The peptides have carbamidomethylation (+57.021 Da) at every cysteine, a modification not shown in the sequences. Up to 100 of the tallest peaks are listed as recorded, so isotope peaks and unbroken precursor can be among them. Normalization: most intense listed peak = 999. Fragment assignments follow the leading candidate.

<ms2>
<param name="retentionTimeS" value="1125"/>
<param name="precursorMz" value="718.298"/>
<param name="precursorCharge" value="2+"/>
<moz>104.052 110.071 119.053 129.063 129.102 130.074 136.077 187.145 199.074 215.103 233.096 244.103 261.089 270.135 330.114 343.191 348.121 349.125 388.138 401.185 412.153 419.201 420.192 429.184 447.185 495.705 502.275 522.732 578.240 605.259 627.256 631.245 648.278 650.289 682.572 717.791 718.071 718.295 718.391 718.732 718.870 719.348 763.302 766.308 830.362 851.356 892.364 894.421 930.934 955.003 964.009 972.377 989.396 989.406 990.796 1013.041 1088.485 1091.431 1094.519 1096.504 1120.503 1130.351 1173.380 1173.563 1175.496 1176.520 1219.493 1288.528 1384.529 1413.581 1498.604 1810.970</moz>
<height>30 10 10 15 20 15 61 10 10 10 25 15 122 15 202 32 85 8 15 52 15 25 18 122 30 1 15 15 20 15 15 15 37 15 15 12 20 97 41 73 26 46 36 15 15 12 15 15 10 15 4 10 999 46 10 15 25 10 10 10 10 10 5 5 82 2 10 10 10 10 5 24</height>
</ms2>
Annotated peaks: y5 = 648.278, y6 = 763.302, y8 = 989.396, y9 = 1088.485, y10 = 1175.496, b2 = 261.089, b3 = 348.121, b4 = 447.185, y5-NH3 = 631.245, y8-NH3 = 972.377, b3-H2O = 330.114, b4-H2O = 429.184, a2 = 233.096, precursor²⁺ = 718.295, M immonium = 104.052, b3 13C = 349.125
Best match: MESVPEDSECPR
Confidence: high, 99%
Chemical formula: C56H90N16O24S2
Monoisotopic mass: 1434.5755 Da
Explained intensity: 66%
Cleavages seen: 5 of 11
From protein: 12-oxophytodienoate reductase 2-like (E6C27_scaffold485G00730, A0A5A7VPK0)
Residues: 277-288
Taxon: Cucumis melo
Residues whose order the peaks leave open: M1-E2, P5-E6, S8-R12

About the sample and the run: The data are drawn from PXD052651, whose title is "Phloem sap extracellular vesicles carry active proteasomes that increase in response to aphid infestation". Sample organism: Cucumis melo var. momordica. The study characterises the proteome of extracellular vesicles isolated from melon phloem sap and asks how it changes in response to aphid infestation. Vesicle samples from aphid-infested and non-infested plants were analysed; each run holds two pooled samples, with two runs per condition. Sample conditions: material: phloem sap extracellular vesicles. The peptides come from proteins digested with trypsin. Instrument | TripleTOF 5600.